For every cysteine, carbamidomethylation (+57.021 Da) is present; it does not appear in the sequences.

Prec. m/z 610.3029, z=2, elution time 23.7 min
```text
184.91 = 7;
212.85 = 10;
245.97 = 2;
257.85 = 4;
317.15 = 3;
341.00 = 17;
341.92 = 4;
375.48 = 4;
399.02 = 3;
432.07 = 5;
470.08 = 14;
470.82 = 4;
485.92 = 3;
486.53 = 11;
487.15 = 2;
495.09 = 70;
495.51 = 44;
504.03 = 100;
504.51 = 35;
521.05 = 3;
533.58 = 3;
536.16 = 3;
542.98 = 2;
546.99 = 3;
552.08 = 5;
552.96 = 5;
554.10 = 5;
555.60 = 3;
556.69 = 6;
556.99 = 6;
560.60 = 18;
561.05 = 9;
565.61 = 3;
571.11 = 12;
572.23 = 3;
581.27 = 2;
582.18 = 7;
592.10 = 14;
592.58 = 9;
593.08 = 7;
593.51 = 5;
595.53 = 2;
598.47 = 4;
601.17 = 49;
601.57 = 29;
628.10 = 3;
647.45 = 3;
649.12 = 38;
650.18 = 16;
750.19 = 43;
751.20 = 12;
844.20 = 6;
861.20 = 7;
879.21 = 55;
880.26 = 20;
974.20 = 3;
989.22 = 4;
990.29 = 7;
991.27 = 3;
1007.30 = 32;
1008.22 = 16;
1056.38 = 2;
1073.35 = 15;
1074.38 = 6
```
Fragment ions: 184.91: a2 | 212.85: b2 | 245.97: y2 | 317.15: y3 | 341.00: b3 | 375.48: y7^2 | 432.07: y4 | 470.08: b4 | 495.09: y9-H2O^2 | 504.03: y9^2 | 560.60: y10^2 | 571.11: b5 | 572.23: b5+i | 592.10: y5 | 601.17: prec-H2O^2 | 628.10: b6 | 649.12: y6 | 650.18: y6+i | 750.19: y7 | 751.20: y7+i | 861.20: y8-H2O | 879.21: y8 | 880.26: y8+i | 974.20: b9 | 989.22: y9-H2O | 990.29: y9-NH3 | 991.27: y9-NH3+i | 1007.30: y9 | 1008.22: y9+i | 1056.38: b10-NH3 | 1073.35: b10 | 1074.38: b10+i
Proposed sequence: VLQETGCDAVK
Probability correct: 99%
Modifications: only the fixed ones | Calculated monoisotopic mass: 1218.5914 Da | Precursor mass error: -0.2 ppm | Backbone bonds with an ion: 10 of 10 | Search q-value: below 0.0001 | Residues whose order the peaks leave open: none

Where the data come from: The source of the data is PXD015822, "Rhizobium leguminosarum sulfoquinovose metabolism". Taxonomy: Rhizobium cf. leguminosarum. Conditions of this sample: material: whole cell lysate; treatment: sulfoquinovose. Proteolysis was carried out with trypsin. Mass spectrometer: LTQ Orbitrap Elite. Fragmentation method: CID. Fragment m/z values are accurate only to about 0.5.